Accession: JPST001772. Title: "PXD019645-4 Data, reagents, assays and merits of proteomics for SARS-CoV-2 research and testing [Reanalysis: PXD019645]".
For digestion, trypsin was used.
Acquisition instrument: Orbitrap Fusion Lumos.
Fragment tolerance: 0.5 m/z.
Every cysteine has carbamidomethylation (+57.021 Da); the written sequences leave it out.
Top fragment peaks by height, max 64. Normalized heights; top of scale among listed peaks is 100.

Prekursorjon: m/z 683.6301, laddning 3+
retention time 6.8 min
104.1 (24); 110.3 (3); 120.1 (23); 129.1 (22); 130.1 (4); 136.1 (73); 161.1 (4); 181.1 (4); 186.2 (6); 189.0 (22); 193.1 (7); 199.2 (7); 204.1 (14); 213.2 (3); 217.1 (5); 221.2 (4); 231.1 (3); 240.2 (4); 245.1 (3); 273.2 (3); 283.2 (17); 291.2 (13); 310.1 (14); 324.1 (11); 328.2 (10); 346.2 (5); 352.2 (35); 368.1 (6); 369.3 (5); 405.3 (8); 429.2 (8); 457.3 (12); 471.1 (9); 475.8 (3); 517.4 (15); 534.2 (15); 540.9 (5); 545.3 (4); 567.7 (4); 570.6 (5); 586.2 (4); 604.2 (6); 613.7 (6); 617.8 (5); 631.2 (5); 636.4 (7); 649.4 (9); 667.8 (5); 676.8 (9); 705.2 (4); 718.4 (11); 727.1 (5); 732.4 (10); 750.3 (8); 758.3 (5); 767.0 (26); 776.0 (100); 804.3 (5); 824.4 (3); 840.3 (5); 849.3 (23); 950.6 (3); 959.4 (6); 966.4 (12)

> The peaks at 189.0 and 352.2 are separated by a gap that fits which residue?
A residue mass of 163.1, that of tyrosine (Y), matches the observed gap of 163.2.

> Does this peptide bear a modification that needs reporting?
Nope.

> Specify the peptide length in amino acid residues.
Residues: 18.

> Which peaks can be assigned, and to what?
{"y14^2+": 776.0, "Y immonium": 136.1, "b3": 352.2, "y14-18^2+": 767.0, "M immonium": 104.1, "F immonium": 120.1, "y15^2+": 849.3, "y1-18": 129.1, "b2": 189.0, "y5": 534.2, "y2": 204.1, "y3": 291.2, "y9": 966.4, "y13-18^2+": 718.4, "a3": 324.1, "y12^2+": 676.8, "y6": 649.4, "y7": 750.3, "y4": 405.3, "y17^2+": 959.4, "y2-18": 186.2, "b13^2+": 758.3, "a2": 161.1, "y3-18": 273.2}

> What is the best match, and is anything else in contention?
  MGYFPTEEKSETDENSGK (confidence 99%)

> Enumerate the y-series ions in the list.
y2, y3, y4, y5, y6, y7, y9, y12, y14, y15 and y17.

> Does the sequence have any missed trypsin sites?
The sequence shows 1: after K9.

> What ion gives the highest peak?
m/z 776.0 is labelled y14^2+, which refers to the last 14 residues (PTEEKSETDENSGK), charge 2+.

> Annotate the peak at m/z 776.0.
Ion y14^2+ is the peak at m/z 776.0: the last 14 residues (PTEEKSETDENSGK), charge 2+.